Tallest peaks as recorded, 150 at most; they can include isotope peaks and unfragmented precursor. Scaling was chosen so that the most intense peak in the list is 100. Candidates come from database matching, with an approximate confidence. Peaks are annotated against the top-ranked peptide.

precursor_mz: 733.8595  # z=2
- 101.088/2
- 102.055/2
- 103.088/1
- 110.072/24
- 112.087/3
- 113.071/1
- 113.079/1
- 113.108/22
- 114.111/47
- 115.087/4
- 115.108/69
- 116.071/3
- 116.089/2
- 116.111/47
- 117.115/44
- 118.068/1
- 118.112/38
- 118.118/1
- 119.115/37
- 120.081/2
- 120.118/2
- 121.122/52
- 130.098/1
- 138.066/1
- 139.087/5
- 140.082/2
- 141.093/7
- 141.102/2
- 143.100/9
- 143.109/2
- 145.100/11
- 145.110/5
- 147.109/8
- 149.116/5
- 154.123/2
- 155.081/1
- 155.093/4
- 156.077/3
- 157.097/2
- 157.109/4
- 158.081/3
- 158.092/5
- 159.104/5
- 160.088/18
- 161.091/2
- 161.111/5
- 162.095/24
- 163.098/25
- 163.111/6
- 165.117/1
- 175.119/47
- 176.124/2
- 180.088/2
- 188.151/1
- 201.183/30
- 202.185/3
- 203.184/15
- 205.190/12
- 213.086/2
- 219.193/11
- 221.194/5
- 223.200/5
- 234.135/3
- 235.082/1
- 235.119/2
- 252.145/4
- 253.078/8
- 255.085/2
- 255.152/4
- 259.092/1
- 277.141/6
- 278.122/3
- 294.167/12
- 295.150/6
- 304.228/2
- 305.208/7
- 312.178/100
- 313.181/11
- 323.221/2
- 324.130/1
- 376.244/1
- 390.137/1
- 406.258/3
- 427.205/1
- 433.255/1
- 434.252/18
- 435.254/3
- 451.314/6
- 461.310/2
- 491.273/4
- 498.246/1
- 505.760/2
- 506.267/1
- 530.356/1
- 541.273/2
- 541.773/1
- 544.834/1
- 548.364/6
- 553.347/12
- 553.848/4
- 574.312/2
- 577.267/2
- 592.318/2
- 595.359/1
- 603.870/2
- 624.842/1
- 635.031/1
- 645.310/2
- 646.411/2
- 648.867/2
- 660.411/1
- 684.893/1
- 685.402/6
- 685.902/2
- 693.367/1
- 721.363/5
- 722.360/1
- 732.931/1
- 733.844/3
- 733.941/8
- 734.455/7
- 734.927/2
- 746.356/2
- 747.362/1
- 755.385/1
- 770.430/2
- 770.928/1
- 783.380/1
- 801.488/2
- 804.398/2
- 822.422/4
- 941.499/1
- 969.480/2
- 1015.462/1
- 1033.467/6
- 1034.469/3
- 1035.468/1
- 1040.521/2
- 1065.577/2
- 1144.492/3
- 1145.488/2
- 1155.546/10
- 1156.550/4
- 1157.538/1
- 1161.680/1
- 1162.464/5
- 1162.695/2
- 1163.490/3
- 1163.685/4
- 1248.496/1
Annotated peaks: y1 at 175.12, y2 at 312.18, y3 at 427.21, y4 at 498.25, y5 at 645.31, y6 at 746.36, y9 at 1033.47, b1 at 434.25, b2 at 491.27, b3 at 592.32, b4 at 721.36, b5 at 822.42, b6 at 969.48, b7 at 1040.52, b8 at 1155.55, y1-H2O at 157.11, y1-NH3 at 158.09, y2-H2O at 294.17, y2-NH3 at 295.15, y9-H2O at 1015.46, b3-H2O at 574.31, b5-H2O at 804.40, a1 at 406.26, a4 at 693.37, int(ADH) at 324.13, E immonium at 102.06, H immonium at 110.07, R-NH3 immonium at 112.09, reporter ion at 113.11, reporter ion at 114.11, reporter ion at 115.11, reporter ion at 116.11, reporter ion at 117.12, reporter ion at 118.11, reporter ion at 118.12, reporter ion at 119.12, reporter ion at 120.12, reporter ion at 121.12, y1 iso1 at 176.12, y2 iso1 at 313.18, b1 iso1 at 435.25, b4 iso1 at 722.36, y6 iso1 at 747.36, y9 iso1 at 1034.47, y9 iso2 at 1035.47, b8 iso1 at 1156.55
Sequence: [+304.2054]-EGTETFADHR
Chance of being right: 99%
Elemental formula: C55[13C]7H95N18[15N]O22
Share of listed intensity explained: 61%
Backbone bonds with an ion: 9 of 9
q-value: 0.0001
Protein match: Talin-1 (TLN1, Q9Y490)
Species: Homo sapiens

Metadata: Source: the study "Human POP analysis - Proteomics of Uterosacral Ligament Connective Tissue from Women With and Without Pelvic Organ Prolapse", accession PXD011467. Species: Homo sapiens. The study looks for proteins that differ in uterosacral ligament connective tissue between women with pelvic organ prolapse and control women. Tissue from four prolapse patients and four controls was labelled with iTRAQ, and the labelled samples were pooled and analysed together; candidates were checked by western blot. Experimental condition: material: uterosacral ligament connective tissue. The enzyme used for digestion was trypsin. Which instrument? Q Exactive.